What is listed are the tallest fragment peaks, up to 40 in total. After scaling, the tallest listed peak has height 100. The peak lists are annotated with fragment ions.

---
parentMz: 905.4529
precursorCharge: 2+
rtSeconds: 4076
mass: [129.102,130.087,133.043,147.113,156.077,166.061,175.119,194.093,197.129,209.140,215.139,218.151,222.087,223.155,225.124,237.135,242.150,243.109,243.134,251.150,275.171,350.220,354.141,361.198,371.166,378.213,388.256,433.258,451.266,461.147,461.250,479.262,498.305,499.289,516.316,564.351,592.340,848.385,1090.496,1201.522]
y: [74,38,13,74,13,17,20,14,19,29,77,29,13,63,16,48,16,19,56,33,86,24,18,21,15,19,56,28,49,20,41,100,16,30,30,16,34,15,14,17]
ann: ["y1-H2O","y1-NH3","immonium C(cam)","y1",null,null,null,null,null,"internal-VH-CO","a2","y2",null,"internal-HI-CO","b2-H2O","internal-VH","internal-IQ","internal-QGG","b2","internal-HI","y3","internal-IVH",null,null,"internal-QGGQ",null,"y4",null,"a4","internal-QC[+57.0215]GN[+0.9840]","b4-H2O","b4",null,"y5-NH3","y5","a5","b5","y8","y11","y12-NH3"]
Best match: EIVHIQGGQC[+57.0215]GN[+0.9840]QIGAK (probable)
PTMs: carbamidomethylation on C10 and deamidation on N12
Mass error: +4.0 ppm
Bonds covered: 10 of 16
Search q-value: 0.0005

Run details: Source organism: Chlamydomonas reinhardtii. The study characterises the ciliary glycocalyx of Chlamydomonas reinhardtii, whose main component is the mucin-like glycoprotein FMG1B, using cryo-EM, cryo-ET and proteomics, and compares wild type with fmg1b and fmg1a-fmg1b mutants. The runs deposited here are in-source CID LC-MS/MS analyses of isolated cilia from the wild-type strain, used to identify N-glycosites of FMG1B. Recorded for this sample: strain: M32; genotype: wild type; material: isolated cilia. Enzyme used for proteolysis: trypsin. The instrument in this experiment was Q Exactive HF; ions were fragmented by HCD.